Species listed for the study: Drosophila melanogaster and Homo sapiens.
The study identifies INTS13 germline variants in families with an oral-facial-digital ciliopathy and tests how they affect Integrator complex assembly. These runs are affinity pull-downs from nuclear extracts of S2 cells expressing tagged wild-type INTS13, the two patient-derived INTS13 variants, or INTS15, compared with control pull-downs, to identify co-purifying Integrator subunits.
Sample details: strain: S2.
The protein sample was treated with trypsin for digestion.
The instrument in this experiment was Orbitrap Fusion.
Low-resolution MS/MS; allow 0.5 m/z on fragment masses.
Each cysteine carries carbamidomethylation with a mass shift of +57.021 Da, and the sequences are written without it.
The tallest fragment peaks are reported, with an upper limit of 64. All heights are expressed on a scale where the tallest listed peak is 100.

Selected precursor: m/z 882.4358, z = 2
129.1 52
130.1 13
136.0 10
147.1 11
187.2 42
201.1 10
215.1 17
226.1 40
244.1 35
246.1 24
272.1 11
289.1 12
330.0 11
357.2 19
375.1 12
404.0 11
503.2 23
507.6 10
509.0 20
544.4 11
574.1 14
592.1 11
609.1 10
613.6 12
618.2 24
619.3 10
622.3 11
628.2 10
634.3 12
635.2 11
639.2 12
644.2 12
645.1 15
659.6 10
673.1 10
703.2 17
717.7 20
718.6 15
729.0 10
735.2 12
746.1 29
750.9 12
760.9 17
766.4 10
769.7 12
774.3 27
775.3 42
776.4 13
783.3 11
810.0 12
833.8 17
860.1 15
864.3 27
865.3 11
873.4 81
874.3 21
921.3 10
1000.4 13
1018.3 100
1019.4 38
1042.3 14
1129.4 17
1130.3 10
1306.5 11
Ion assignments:
| m/z | ion |
|---|---|
| 129.1 | y1-H2O |
| 147.1 | y1 |
| 187.2 | a2 |
| 215.1 | b2 |
| 246.1 | y2 |
| 330.0 | b3 |
| 357.2 | y3-H2O |
| 375.1 | y3 |
| 503.2 | y5 |
| 574.1 | y6 or y11++ |
| 618.2 | b5 |
| 619.3 | b5 isotope |
| 703.2 | y7 |
| 774.3 | y8 |
| 775.3 | y14++ |
| 873.4 | precursor-H2O++ |
| 921.3 | y9 |
| 1000.4 | y10-H2O |
| 1018.3 | y10 |
| 1019.4 | y10 isotope |
| 1306.5 | y12 |
Candidate peptides: {"TIDKCQPFAEAGAEVK": 0.99}
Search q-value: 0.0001; Precursor neutral mass: 1762.857 Da